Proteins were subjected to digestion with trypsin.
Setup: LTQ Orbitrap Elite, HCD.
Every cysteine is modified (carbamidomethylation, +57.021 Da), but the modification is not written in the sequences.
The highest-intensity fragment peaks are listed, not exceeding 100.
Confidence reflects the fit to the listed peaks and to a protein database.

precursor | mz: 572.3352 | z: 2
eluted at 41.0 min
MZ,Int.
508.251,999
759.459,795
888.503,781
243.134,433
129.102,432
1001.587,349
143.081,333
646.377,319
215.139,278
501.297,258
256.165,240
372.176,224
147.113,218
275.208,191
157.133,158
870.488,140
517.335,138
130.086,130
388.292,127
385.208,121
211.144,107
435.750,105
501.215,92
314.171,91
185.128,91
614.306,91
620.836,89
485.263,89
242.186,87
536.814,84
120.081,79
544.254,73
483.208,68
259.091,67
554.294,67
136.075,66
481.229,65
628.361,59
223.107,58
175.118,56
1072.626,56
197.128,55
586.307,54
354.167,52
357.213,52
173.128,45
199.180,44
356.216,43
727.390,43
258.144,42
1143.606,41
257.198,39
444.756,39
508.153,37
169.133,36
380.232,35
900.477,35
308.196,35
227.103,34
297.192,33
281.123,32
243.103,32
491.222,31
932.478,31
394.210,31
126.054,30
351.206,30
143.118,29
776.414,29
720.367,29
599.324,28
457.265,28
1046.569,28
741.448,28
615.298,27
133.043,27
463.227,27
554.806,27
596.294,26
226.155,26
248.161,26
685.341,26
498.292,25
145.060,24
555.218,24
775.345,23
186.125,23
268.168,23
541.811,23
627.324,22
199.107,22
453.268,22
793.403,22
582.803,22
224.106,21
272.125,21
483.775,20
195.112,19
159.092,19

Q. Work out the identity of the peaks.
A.
ion	m/z
y1-H2O+	129.102
y1-NH3+	130.086
b2+	143.081
y1+	147.113
int. AL-CO	157.133
int. AL	185.128
int. LE-CO	215.139
int. LK	242.186
int. LE	243.134
b3+	256.165
y2-H2O+	257.198
int. EE	259.091
y2+	275.208
int. ALE	314.171
int. ELE-H2O	354.167
int. LEL	356.216
a4+	357.213
int. ELE	372.176
y6++	380.232
b4+	385.208
y3+	388.292
y7-H2O++	435.750
y7++	444.756
int. LELE	485.263
b5+	498.292
int. ELEE	501.215
y8++	501.297
y4+	517.335
y9++	536.814
y5-H2O+	628.361
y5+	646.377
y6-H2O+	741.448
y6+	759.459
y7-H2O+	870.488
y7+	888.503
y8+	1001.587
y9+	1072.626

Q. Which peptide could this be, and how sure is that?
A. {"AALELEELKK": 0.99}

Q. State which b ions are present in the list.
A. b2, b3, b4 and b5.

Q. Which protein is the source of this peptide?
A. Caldesmon (CALD1, Q05682), residues 561 to 570.

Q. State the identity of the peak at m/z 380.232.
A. Identity of m/z 380.232: y6++ - the last 6 residues (LEELKK), charge 2+.